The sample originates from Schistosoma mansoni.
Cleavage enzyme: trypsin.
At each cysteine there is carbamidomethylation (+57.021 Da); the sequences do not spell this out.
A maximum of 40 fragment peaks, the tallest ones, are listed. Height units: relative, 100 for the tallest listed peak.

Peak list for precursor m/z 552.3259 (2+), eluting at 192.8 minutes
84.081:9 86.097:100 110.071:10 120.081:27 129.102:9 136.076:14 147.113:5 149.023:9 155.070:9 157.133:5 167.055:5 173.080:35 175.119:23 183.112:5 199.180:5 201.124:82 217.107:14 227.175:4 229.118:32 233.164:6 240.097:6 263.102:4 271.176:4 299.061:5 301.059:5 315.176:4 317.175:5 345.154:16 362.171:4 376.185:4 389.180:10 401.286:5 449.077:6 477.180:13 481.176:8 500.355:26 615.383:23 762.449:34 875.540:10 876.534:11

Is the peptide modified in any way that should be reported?
No modifications to list.

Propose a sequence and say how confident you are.
DLLFDVLLR, almost certain, 99%

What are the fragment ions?
86.097	Imm-L/I
120.081	Imm-F
175.119	y_1
199.180	LL-CO internal
201.124	a_2
227.175	LL internal
229.118	b_2
263.102	FD internal
271.176	y_2-NH3
362.171	FDV internal
376.185	LFD internal
401.286	y_3
500.355	y_4
615.383	y_5
762.449	y_6
875.540	y_7